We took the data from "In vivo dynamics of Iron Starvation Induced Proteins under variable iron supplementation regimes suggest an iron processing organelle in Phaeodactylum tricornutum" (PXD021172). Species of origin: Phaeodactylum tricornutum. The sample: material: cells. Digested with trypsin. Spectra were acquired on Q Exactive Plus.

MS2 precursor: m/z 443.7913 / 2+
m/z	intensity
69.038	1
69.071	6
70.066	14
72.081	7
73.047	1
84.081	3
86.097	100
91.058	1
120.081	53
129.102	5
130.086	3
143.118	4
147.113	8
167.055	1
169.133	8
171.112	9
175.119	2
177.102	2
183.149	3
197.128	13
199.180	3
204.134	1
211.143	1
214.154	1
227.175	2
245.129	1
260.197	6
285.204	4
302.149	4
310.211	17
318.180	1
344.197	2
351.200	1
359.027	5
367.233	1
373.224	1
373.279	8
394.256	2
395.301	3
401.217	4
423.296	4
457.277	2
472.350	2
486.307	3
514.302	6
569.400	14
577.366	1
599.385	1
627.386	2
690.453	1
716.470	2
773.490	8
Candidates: {"IGFPVLIK": 0.99}
Mods: none
Theoretical neutral mass: 885.5688 Da
Share of listed intensity explained: 89%
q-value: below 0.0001
Species: Phaeodactylum tricornutum
Residues whose order the peaks leave open: none
Peak assignments:
86.097  Imm-L/I
120.081  Imm-F
310.211  internal PVL
70.066  Imm-P
569.400  y5+
197.128  internal PV
171.112  b2+
147.113  y1+
169.133  internal PV-CO
773.490  y7+
373.279  y3+
72.081  Imm-V
260.197  y2+
514.302  b5+
129.102  y1-H2O+
143.118  a2+
401.217  internal GFPV
285.204  y5++
302.149  internal GFP
423.296  internal PVLI
130.086  y1-NH3+
486.307  a5+
84.081  Imm-K-NH3
199.180  internal LI-CO
472.350  y4+
457.277  internal FPVL
716.470  y6+
227.175  internal LI
344.197  internal FPV
627.386  b6+
245.129  internal FP
318.180  b3+